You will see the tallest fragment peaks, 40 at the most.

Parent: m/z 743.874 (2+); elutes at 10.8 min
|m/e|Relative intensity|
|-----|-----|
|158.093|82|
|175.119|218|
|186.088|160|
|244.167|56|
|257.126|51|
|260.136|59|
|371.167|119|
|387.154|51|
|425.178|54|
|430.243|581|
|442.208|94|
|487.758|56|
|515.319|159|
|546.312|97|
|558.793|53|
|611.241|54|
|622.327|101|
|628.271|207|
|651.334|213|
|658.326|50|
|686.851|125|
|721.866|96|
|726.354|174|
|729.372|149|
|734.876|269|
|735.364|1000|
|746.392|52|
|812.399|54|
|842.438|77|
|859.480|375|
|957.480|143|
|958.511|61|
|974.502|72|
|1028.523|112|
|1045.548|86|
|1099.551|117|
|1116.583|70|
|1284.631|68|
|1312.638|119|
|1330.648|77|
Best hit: NAGQAADIAENTRR
Probability: 99%
Modifications: none; Molecular formula: C58H99N23O23; Share of listed intensity explained: 86%; Bond coverage: 10 of 13; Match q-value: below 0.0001; Protein match: Methyl-accepting chemotaxis protein (DVU_1975, Q72AL7)
Annotation:
ion	m/z
y1	175.119
y4	546.312
y6	746.392
y7	859.480
y7^2	430.243
y8	974.502
y8^2	487.758
y9	1045.548
y10	1116.583
y10^2	558.793
y12^2	651.334
y13^2	686.851
b2	186.088
b4	371.167
b5	442.208
b7	628.271
b9	812.399
b13	1312.638
y5-17	658.326
y6-17	729.372
y7-17	842.438
y8-17	957.480
y9-17	1028.523
y10-17	1099.551
y12-17	1284.631
b5-17	425.178
b7-17	611.241
a2	158.093
precursor-18^2	734.876
precursor-17^2	735.364
internal AGQ	257.126

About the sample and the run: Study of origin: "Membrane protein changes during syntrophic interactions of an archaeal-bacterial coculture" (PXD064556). The study's record names Nitratidesulfovibrio vulgaris str. Hildenborough and Methanococcus maripaludis S2. The sample: material: whole cells; medium: CCMA medium, anaerobic, 37 °C; time: stationary phase. The protease here was trypsin. Acquisition details: instrument Orbitrap Exploris 480, fragmentation HCD.